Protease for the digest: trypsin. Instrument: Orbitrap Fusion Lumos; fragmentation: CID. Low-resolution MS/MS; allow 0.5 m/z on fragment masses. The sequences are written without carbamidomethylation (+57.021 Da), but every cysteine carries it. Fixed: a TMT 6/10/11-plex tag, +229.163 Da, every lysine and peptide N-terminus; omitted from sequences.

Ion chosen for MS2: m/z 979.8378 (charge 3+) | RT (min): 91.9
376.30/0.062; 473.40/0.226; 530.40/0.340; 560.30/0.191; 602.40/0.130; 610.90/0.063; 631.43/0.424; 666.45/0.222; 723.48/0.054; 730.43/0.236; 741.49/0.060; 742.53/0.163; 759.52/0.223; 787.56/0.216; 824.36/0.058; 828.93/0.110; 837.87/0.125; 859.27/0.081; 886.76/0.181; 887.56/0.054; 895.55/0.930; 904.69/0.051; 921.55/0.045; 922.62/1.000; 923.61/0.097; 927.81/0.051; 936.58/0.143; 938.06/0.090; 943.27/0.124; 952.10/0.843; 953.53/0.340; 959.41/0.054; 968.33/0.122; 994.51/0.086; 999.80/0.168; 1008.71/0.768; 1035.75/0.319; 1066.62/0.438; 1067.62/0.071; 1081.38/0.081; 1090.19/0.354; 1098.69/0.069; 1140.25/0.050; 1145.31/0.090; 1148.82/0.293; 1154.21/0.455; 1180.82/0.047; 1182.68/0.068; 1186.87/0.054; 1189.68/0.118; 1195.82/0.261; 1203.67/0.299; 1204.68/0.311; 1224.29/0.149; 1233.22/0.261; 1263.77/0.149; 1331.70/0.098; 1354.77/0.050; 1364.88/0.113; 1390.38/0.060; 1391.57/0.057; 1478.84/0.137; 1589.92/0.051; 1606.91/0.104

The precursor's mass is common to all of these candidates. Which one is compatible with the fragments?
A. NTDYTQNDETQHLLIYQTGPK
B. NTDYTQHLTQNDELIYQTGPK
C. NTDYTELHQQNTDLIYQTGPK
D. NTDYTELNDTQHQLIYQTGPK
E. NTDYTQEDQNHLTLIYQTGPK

C

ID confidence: almost certain
Annotation:
m/z 376.30: y1
m/z 473.40: y2
m/z 530.40: y3
m/z 631.43: y4
m/z 759.52: y5
m/z 922.62: y6
m/z 1035.75: y7
m/z 1148.82: y8
m/z 1263.77: y9
m/z 1364.88: y10
m/z 1478.84: y11
m/z 1606.91: y12
m/z 936.58: y14^2
m/z 1189.68: y18^2
m/z 560.30: b3
m/z 723.48: b4
m/z 824.36: b5
m/z 953.53: b6
m/z 1066.62: b7
m/z 1203.67: b8
m/z 602.40: b8^2
m/z 1331.70: b9
m/z 666.45: b9^2
m/z 730.43: b10^2
m/z 787.56: b11^2
m/z 837.87: b12^2
m/z 895.55: b13^2
m/z 952.10: b14^2
m/z 1008.71: b15^2
m/z 1090.19: b16^2
m/z 1154.21: b17^2
m/z 1204.68: b18^2
m/z 1233.22: b19^2
m/z 741.49: y5-H2O
m/z 742.53: y5-NH3
m/z 904.69: y6-H2O
m/z 1589.92: y12-NH3
m/z 859.27: y13-H2O^2
m/z 927.81: y14-H2O^2
m/z 1180.82: y18-H2O^2
m/z 828.93: b12-H2O^2
m/z 943.27: b14-H2O^2
m/z 999.80: b15-H2O^2
m/z 1145.31: b17-H2O^2
m/z 1195.82: b18-H2O^2
m/z 1224.29: b19-H2O^2
m/z 923.61: y6 isotope
m/z 1067.62: b7 isotope